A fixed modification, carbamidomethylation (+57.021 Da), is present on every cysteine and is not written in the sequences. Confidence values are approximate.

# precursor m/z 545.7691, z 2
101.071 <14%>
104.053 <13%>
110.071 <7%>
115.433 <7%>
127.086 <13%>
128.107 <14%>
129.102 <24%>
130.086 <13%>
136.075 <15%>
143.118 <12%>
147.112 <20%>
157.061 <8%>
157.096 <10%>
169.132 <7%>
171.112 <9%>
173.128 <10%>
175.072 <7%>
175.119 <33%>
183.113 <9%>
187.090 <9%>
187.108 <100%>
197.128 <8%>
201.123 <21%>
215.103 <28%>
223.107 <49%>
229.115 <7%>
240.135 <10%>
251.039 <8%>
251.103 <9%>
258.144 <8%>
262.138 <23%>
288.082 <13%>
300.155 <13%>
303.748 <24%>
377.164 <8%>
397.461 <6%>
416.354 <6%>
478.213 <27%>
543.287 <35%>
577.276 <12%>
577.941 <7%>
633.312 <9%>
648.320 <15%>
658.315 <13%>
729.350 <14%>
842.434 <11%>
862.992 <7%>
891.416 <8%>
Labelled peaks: {"y(1) +K": 147.112, "y(2) +D": 262.138, "y(3) +D": 377.164, "y(4) +T": 478.213, "y(5) +V": 577.276, "y(6) +A": 648.320, "b(2) +DV": 215.103, "y(1)-H2O": 129.102, "y(1)-NH3": 130.086, "a(2)": 187.108, "EVA internal": 300.155}
Sequence: DVEVAVTDDK (prob. 0.99)
Modified residues: none | Formula: C45H75N11O20 | Precursor error: +4.3 ppm | Observed mass: 1089.524 Da

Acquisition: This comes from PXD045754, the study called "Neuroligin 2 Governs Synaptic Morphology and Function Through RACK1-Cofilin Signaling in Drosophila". Organism: Drosophila melanogaster. Sample conditions: extract: affinity pull-down. Proteolytic enzyme: trypsin. Note that the data were acquired on Q Exactive with HCD fragmentation.